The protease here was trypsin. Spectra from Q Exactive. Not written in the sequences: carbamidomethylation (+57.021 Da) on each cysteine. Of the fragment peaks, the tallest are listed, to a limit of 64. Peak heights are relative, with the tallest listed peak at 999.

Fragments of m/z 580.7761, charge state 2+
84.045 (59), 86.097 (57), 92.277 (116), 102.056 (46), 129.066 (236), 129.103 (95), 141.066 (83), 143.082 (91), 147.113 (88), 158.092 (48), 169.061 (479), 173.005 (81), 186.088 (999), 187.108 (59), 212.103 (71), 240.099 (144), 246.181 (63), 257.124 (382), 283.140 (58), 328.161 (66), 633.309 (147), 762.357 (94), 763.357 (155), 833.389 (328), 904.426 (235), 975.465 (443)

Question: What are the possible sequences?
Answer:
1. GQAAAEEEEVK	99%

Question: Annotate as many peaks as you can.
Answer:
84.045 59 Imm-E-H2O
86.097 57 ?
92.277 116 ?
102.056 46 Imm-E
129.066 236 ?
129.103 95 y_1-H2O
141.066 83 ?
143.082 91 int(AA)
147.113 88 y_1
158.092 48 a_2
169.061 479 b_2-NH3
173.005 81 ?
186.088 999 b_2
187.108 59 ?
212.103 71 ?
240.099 144 b_3-NH3
246.181 63 y_2
257.124 382 b_3
283.140 58 ?
328.161 66 b_4
633.309 147 y_5
762.357 94 y_6
763.357 155 ?
833.389 328 y_7
904.426 235 y_8
975.465 443 y_9

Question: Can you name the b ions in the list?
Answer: b2, b3 and b4.